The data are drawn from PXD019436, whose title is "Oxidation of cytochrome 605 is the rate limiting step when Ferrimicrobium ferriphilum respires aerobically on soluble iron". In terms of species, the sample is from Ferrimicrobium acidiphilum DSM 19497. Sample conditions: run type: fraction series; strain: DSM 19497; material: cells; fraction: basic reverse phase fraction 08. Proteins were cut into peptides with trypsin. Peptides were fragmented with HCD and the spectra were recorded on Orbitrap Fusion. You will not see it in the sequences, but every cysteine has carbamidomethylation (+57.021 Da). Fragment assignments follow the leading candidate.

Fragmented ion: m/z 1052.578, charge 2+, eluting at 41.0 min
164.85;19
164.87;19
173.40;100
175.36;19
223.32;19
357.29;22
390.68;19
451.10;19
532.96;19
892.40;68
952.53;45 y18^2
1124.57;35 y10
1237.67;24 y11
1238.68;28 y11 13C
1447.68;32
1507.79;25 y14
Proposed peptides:
1. LSPVSLNGVIFTTM(ox)AATPLR: weak